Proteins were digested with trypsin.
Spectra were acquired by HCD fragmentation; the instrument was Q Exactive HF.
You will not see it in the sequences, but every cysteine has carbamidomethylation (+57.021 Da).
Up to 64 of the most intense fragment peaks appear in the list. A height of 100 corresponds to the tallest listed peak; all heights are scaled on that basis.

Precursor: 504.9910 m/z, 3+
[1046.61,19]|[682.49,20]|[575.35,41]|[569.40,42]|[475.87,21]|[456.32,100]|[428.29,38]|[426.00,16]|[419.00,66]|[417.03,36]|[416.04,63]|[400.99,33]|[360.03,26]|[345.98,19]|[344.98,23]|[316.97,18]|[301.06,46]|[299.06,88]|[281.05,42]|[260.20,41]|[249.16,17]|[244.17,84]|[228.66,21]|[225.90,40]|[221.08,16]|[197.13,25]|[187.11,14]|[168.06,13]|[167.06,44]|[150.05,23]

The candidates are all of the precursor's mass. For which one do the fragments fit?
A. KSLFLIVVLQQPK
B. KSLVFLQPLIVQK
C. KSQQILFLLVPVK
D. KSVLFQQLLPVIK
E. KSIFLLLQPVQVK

Chosen: D (KSVLFQQLLPVIK). A count of matched b and y ions gives 1 for A, 3 for B, 0 for C, 7 for D and 0 for E.

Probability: 0.99
Ion assignments: 456.32 is y4; 569.40 is y5; 260.20 is y2; 575.35 is b5; 428.29 is b4; 228.66 is y4^2+; 682.49 is y6